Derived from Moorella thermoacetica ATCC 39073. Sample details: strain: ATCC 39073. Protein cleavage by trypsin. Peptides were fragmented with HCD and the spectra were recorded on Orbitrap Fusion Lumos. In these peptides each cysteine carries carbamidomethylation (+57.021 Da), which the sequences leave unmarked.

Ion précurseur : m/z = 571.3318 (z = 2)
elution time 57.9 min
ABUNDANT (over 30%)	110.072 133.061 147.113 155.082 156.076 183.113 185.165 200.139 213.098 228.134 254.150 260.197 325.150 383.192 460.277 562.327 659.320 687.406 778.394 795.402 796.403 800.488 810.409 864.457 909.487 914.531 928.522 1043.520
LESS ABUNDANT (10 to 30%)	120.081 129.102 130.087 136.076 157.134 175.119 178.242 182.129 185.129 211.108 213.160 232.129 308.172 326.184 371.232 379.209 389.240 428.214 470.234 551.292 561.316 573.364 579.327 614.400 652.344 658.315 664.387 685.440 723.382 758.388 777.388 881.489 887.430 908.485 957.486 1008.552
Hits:
1) QVNLNIAEIK	near certain
PTMs: none | Chemical formula: C50H88N14O16 | Calculated mass: 1140.6503 Da | Protein: Small ribosomal subunit protein uS3 (rpsC, Q2RFQ3) | Residues: 97-106 | Neutral mass: 1140.649 Da
Assigned peaks:
- y1-H2O, 129.102
- y1-NH3, 130.087
- y1, 147.113
- a2, 200.139
- b2-NH3, 211.108
- b2, 228.134
- y2, 260.197
- b3-NH3, 325.150
- y3-H2O, 371.232
- y3, 389.240
- internal NIAE, 428.214
- y4, 460.277
- b5-H2O, 551.292
- parent-H2O^2, 562.327
- y5, 573.364
- y6, 687.406
- y7, 800.488
- b8-H2O, 864.457
- y8, 914.531